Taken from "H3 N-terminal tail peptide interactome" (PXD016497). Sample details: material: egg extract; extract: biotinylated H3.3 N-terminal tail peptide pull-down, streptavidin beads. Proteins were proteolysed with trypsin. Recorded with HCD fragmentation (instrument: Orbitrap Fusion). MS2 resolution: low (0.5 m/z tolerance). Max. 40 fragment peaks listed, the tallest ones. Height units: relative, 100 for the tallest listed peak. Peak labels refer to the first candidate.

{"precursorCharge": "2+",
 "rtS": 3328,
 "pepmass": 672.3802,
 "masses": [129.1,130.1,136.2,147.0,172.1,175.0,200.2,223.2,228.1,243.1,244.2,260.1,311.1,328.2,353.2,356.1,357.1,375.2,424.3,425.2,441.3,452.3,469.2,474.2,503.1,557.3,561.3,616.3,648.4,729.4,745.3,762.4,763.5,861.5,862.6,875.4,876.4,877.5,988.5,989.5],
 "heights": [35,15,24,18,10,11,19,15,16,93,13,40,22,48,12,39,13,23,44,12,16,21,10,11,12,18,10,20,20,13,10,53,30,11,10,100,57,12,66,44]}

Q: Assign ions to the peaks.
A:
147.0 → y(1) +K
260.1 → y(2) +I
375.2 → y(3) +D
474.2 → y(4) +V
561.3 → y(5) +S
648.4 → y(6) +S
762.4 → y(7) +N
875.4 → y(8) +L
988.5 → y(9) +L
129.1 → b(2) +AG
243.1 → b(3) +N
356.1 → b(4) +L
469.2 → b(5) +L
745.3 → y(7)-17
452.3 → b(5)-17
328.2 → a(4)
441.3 → a(5)
357.1 → b(4)+i
763.5 → y(7)+i
876.4 → y(8)+i
989.5 → y(9)+i

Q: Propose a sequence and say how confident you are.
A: AGNLLLNSSVDIK 0.99

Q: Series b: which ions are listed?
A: b2, b3, b4 and b5.

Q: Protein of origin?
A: MGC83495 protein (vwa5a.2.L, Q6IND5), residues 845 to 857.

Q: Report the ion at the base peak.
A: The ion observed at m/z 875.4 is y(8). It represents the last 8 residues (LNSSVDIK), charge 1+.